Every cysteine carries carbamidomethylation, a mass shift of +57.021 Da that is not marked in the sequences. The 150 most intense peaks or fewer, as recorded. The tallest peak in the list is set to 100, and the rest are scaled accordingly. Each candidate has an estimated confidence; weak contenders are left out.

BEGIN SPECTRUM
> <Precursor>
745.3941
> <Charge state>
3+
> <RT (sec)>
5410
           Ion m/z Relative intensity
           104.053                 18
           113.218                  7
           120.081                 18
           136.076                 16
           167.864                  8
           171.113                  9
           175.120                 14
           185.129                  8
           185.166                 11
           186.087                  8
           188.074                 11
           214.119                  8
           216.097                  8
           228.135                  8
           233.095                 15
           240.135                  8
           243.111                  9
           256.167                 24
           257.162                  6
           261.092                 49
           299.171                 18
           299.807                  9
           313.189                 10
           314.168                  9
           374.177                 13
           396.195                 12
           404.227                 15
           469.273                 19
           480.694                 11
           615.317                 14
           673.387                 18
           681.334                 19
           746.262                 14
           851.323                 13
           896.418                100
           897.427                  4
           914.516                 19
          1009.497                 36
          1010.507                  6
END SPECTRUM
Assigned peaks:
| m/z | ion |
|---|---|
| 104.053 | M immonium |
| 136.076 | Y immonium |
| 171.113 | int. AV |
| 175.120 | y1 |
| 185.129 | int. LA |
| 186.087 | int. NA |
| 216.097 | int. SQ |
| 228.135 | int. IN |
| 233.095 | a2 |
| 243.111 | int. QN |
| 256.167 | int. LAA |
| 261.092 | b2 |
| 299.171 | int. INA |
| 313.189 | int. ALQ |
| 374.177 | b3 |
| 396.195 | y7-H2O++ |
| 404.227 | y4 |
| 615.317 | b6 |
| 681.334 | y6 |
| 896.418 | y8 |
| 897.427 | y8 13C |
| 1009.497 | y9 |
| 1010.507 | y9 13C |
Rank 1: MELAAVINALQAISQNYASAR
Certainty: very likely
Modified residues: none
Error: +3.6 ppm

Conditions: Conditions of this sample: material: cell pellet. Digestion was done with trypsin. Data were collected on Q Exactive.